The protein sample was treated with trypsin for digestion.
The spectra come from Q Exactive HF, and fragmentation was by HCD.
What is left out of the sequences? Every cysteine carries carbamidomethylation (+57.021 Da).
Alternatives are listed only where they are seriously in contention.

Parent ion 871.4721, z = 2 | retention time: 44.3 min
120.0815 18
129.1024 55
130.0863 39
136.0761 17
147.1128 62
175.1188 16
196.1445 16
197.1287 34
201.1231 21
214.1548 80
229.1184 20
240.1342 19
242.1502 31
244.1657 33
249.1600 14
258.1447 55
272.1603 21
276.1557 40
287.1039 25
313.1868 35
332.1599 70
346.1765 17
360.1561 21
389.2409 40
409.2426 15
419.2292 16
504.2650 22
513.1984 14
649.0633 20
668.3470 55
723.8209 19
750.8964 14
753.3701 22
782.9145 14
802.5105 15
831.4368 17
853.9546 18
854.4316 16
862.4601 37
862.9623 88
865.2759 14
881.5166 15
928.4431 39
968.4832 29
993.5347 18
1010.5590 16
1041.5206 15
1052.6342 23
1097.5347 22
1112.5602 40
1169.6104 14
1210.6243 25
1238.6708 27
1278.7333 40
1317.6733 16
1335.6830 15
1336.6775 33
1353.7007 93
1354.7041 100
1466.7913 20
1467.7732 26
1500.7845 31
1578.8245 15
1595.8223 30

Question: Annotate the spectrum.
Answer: 129.1024 [y(1)-H2O], 130.0863 [y(1)-NH3], 147.1128 [y(1)], 201.1231 [int(EV-CO)], 214.1548 [a(2)], 229.1184 [int(EV)], 242.1502 [b(2)], 258.1447 [y(2)-H2O], 276.1557 [y(2)], 313.1868 [b(3)], 389.2409 [y(3)], 409.2426 [b(4)-NH3], 504.2650 [y(4)], 668.3470 [b(12)-H2O^2], 750.8964 [y(13)^2], 862.4601 [precursor-H2O^2], 862.9623 [precursor-NH3^2], 881.5166 [b(8)], 993.5347 [b(9)-NH3], 1010.5590 [b(9)], 1238.6708 [b(11)], 1335.6830 [b(12)-H2O], 1336.6775 [b(12)-NH3], 1353.7007 [b(12)], 1354.7041 [b(12) isotope], 1466.7913 [b(13)], 1500.7845 [y(13)], 1595.8223 [b(14)]

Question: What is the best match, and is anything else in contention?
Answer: QIALALRDEVEDLEK
How sure: very high

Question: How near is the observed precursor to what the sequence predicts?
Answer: Compared with the calculated m/z (871.4702), the error amounts to +2.2 ppm.

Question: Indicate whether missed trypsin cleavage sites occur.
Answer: Yes, 1: after R7.

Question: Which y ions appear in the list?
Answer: y1, y2, y3, y4 and y13.

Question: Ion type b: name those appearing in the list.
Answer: b2, b3, b8, b9, b11, b12, b13 and b14.